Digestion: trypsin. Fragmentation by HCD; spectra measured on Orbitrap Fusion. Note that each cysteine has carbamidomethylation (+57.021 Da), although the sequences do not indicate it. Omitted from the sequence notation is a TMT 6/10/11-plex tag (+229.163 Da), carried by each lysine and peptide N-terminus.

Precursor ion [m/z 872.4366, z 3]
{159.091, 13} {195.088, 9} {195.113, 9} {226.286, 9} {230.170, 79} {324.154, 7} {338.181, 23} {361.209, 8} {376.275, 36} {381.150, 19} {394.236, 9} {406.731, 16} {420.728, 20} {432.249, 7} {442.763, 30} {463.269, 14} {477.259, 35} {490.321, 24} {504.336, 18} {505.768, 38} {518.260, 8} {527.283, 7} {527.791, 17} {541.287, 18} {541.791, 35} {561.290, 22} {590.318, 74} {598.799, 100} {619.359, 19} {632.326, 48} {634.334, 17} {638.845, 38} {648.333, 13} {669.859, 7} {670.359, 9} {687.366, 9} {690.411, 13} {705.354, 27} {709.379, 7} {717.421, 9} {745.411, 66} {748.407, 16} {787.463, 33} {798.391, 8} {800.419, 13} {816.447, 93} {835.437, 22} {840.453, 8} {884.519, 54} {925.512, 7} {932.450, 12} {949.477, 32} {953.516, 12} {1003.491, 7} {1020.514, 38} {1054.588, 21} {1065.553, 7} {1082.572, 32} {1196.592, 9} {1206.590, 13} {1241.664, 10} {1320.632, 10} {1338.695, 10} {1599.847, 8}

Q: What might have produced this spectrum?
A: MAEALAHGADVNWANSEENK, probability 99%

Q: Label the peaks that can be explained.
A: 159.09 [Imm-W]; 195.09 [int HG]; 230.17 [tag ion]; 361.21 [b1]; 376.28 [y1]; 381.15 [int HGAD]; 432.25 [b2]; 477.26 [b7++]; 490.32 [y2]; 505.77 [b8++]; 541.29 [b9++]; 561.29 [b3]; 598.80 [b10++]; 619.36 [y3]; 632.33 [b4]; 648.33 [b11++]; 705.35 [b12++]; 745.41 [b5]; 748.41 [y4]; 798.39 [b13++]; 816.45 [b6]; 835.44 [y5]; 932.45 [y6-NH3]; 949.48 [y6]; 1003.49 [y7-NH3]; 1020.51 [y7]; 1196.59 [b10]; 1206.59 [y8]; 1320.63 [y9]

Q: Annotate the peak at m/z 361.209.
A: What appears at m/z 361.209 is b1, namely the first residue (M), charge 1+.

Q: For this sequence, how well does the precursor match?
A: The calculated value is m/z 872.4357, and the resulting error is +1.1 ppm.

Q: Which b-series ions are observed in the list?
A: b1, b2, b3, b4, b5, b6, b7, b8, b9, b10, b11, b12 and b13.

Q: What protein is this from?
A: Arf-GAP with coiled-coil, ANK repeat and PH domain-containing protein 2 (ACAP2, Q15057), residues 622 to 641.